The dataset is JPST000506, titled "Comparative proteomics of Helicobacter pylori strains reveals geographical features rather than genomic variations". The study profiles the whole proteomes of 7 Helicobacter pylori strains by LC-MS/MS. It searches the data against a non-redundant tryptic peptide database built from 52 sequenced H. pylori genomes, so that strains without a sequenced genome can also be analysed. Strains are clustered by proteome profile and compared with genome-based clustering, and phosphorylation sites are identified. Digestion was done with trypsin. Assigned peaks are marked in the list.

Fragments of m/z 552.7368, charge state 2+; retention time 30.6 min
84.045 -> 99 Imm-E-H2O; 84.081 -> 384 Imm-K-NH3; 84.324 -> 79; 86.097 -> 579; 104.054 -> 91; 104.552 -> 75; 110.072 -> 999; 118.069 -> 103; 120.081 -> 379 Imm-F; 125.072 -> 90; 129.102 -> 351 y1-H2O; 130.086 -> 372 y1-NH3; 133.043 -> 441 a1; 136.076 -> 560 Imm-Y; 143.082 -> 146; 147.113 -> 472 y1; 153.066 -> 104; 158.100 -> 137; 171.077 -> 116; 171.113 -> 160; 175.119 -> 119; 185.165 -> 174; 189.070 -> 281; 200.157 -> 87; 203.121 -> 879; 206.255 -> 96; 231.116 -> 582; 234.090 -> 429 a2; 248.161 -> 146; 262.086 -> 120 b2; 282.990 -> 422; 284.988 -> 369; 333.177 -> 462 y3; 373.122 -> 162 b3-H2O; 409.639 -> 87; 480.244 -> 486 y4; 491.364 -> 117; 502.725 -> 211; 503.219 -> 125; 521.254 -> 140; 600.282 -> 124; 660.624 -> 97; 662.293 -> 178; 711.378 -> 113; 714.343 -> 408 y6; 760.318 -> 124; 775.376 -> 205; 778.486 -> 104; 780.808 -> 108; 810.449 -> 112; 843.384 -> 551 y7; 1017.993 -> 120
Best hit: C(+57.02)TEYAFGEK - 0.99
Modifications: carbamidomethylation on C1; Calculated monoisotopic mass: 1103.4594 Da; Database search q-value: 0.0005; Neutral mass: 1103.459 Da; Residues whose order the peaks leave open: C1-T2, Y4-A5, G7-E8